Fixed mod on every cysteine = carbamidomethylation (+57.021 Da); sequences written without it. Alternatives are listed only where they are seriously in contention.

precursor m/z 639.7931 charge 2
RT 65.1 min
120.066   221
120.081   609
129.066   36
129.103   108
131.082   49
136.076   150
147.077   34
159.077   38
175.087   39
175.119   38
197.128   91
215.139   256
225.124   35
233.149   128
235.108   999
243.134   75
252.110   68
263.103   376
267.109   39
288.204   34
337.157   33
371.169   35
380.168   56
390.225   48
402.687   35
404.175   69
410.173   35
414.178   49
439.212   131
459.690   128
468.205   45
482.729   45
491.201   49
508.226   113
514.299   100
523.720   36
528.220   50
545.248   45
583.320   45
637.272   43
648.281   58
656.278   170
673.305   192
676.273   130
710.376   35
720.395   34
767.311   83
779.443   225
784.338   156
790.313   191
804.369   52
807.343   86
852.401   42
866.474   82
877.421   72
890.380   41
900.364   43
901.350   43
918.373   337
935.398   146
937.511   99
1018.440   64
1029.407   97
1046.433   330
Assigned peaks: 120.066 (y1+ +T), 233.149 (y2+ +L), 263.103 (b2+ +DF), 410.173 (b3+ +F), 676.273 (b5+ +EH), 790.313 (b6+ +N), 918.373 (b7+ +Q), 459.690 (b7++), 1046.433 (b8+ +Q), 523.720 (b8++), 215.139 (y2-H2O+), 900.364 (b7-H2O+), 901.350 (b7-NH3+), 1029.407 (b8-NH3+), 235.108 (a2+), 648.281 (a5+), 890.380 (a7+), 1018.440 (a8+), 252.110 (internal HN), 267.109 (internal EH), 371.169 (internal NQQ), 380.168 (internal HNQ), 414.178 (internal FEH), 508.226 (internal HNQQ), 528.220 (internal FEHN), 120.081 (imm(F))
Top candidate: DFFEHNQQLT
Estimated probability: 99%
Mods: none
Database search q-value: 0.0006
Precursor neutral mass: 1277.572 Da
Order taken from the database: D1-F2, E4-H5

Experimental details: Enzyme used for proteolysis: Asp-N. Acquisition details: instrument Orbitrap Exploris 480, fragmentation HCD.